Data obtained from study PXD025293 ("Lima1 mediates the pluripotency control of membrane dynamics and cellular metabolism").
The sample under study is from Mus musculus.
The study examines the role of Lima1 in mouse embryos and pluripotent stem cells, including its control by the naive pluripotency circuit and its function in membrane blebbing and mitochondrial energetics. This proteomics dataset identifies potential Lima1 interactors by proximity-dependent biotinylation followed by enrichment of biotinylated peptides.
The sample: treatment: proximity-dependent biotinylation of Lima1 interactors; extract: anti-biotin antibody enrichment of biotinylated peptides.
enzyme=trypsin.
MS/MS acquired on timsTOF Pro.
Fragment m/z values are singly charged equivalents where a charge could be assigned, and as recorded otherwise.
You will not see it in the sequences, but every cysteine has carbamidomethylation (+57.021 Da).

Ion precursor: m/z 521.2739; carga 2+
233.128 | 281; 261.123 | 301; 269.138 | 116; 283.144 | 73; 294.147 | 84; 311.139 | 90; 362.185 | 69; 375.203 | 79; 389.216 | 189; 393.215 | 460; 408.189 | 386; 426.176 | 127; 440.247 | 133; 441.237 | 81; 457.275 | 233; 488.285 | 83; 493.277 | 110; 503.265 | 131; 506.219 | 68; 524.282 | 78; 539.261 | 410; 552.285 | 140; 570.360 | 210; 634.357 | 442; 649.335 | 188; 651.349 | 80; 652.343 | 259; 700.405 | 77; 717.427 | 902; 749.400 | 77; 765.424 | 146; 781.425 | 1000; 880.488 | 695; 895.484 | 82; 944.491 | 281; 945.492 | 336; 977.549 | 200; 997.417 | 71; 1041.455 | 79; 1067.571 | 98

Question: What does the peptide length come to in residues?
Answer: Its length is 8 residues.

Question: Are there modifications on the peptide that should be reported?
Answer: Yes, the peptide has oxidation on M7.

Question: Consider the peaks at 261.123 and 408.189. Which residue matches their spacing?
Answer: The spacing comes out at 147.066. That corresponds to phenylalanine (F), residue mass 147.068.

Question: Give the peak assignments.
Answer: [(294.147, "y2+"), (393.215, "y3+"), (634.357, "y5+"), (781.425, "y6+"), (944.491, "y7+"), (261.123, "b2+"), (408.189, "b3+"), (649.335, "b5+"), (375.203, "y3-H2O+"), (457.275, "y4-CH4SO+"), (570.360, "y5-CH4SO+"), (717.427, "y6-CH4SO+"), (880.488, "y7-CH4SO+"), (503.265, "b4-H2O+"), (233.128, "a2+"), (389.216, "int. FIQ"), (488.285, "int. FIQV"), (945.492, "y7+ isotope")]

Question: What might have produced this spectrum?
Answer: PYFIQVM(+15.99)K (0.99)

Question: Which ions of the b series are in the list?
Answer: b2, b3 and b5.

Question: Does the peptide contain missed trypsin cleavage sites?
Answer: Count: 0.

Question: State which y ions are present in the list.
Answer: y2, y3, y5, y6 and y7.

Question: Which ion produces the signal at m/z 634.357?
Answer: The peak at m/z 634.357 is assigned to y5+, which represents the last 5 residues (IQVMK), charge 1+.